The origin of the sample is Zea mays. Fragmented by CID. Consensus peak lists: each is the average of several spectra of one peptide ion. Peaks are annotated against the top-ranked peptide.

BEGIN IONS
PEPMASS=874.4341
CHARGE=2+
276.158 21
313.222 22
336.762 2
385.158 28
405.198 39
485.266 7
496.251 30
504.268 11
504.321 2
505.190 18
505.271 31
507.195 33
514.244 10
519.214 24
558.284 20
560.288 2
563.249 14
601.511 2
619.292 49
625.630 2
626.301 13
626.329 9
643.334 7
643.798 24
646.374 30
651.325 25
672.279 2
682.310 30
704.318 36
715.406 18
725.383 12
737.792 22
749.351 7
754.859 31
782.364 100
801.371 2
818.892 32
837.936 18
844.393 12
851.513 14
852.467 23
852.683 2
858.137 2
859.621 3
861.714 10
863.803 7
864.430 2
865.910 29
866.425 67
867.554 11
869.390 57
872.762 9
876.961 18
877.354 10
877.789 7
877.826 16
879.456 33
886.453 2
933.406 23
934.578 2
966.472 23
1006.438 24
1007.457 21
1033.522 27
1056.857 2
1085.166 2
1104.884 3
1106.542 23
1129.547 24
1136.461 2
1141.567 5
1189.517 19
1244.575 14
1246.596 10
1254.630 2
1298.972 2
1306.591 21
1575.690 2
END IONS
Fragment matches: 276.158 [y2 +TR] | 405.198 [y3 +E] | 504.268 [y4 +V] | 619.292 [y5 +D] | 782.364 [y6 +Y] | 869.390 [y7 +S] | 1006.438 [y8 +H] | 1306.591 [y11 +NSV] | 704.318 [y12^2 +T] | 643.334 [b7] | 879.456 [b9 +VH] | 966.472 [b10 +S] | 1129.547 [b11 +Y] | 1244.575 [b12 +D] | 626.301 [b7-NH3] | 725.383 [b8-NH3] | 865.910 [precursor-NH3^2] | 507.195 [int. YDVE] | 1007.457 [y8 13C]
Peptide matches:
1. LAGVTNSVHSYDVETR	99%
Modified residues: none; Elemental formula: C74H118N22O27; Intensity explained: 41%; Cleavages seen: 10 of 15; Order not fixed by the main ion series: L1-V4, N6-S7, T15-R16